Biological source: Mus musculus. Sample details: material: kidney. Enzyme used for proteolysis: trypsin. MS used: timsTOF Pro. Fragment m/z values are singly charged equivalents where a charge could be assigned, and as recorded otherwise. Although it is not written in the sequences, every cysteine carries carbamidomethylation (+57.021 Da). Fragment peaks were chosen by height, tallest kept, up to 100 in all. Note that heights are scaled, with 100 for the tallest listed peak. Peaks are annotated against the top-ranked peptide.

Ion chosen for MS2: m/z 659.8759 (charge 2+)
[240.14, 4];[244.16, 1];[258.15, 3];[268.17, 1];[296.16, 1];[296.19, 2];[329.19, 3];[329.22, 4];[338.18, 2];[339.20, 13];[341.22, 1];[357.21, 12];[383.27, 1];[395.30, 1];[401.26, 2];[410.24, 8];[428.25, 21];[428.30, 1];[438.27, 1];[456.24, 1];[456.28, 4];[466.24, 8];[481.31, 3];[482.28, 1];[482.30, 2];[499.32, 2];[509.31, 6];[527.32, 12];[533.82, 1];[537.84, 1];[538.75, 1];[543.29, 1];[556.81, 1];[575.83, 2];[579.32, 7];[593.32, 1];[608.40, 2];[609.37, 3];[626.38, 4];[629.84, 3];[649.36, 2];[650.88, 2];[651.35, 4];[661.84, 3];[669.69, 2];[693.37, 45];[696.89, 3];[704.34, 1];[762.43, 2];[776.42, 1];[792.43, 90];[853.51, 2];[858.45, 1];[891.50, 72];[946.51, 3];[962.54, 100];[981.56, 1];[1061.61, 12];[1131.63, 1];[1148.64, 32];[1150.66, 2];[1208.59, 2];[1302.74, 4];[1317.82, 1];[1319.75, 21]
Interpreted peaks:
962.54: y(8)
792.43: y(6)
891.50: y(7)
693.37: y(5)
1148.64: y(10)
428.25: b(5)
339.20: b(4)-18
527.32: b(6)
357.21: b(4)
1061.61: y(9)
410.24: b(5)-18
466.24: y(3)
579.32: y(4)
509.31: b(6)-18
626.38: b(7)
329.22: a(4)
240.14: b(3)-18
258.15: b(3)
499.32: a(6)
338.18: y(2)
650.88: precursor-18^2
853.51: b(9)
981.56: b(10)
Sequence: AVSVAVVNLQYR (prob. 99%)
Matched intensity: 82%
Bonds covered: 9 of 11
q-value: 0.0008
Protein: Protoporphyrinogen oxidase (Ppox, P51175)
Measured neutral mass: 1317.737 Da
Residues the ladder does not order: A1-V2, Y11-R12